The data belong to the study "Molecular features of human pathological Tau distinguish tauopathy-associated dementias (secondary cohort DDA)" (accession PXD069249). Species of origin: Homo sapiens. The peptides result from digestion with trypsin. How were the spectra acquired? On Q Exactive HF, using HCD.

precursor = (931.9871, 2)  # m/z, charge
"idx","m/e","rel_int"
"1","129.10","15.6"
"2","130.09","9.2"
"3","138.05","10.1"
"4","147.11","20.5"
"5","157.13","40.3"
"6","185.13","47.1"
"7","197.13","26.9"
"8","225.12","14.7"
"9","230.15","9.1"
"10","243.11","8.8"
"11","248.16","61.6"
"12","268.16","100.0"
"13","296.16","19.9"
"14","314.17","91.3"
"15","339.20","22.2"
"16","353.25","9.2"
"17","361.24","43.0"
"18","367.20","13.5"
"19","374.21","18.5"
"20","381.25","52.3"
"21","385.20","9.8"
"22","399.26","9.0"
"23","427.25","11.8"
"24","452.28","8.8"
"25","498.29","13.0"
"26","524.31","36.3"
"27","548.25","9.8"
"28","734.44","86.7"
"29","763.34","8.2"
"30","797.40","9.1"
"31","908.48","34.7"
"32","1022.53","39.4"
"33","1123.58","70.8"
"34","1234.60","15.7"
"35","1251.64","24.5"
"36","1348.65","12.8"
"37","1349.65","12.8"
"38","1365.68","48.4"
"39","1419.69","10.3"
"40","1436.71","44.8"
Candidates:
* AIT[+27.9949]IANQTNC[+71.0371]PLYITK - 0.90
Formula: C82H135N21O26S; Matched intensity: 75%; Source protein: Dihydropyrimidinase-related protein 2 (DPYSL2, Q16555); Neutral mass: 1861.960 Da; Residues whose order the peaks leave open: A1-I2, P11-L12
Matched peaks:
129.10	y1-H2O
130.09	y1-NH3
147.11	y1
157.13	a2
185.13	b2
230.15	y2-H2O
243.11	int NQ
248.16	y2
296.16	b3-H2O
314.17	b3
361.24	y3
374.21	int PLY
399.26	a4
427.25	b4
498.29	b5
524.31	y4
548.25	int C[+71.0371]PLY
734.44	y6
908.48	y7
1022.53	y8
1123.58	y9
1234.60	y10-NH3
1251.64	y10
1348.65	y11-NH3
1349.65	y11-NH3 M+1
1365.68	y11
1419.69	y12-NH3
1436.71	y12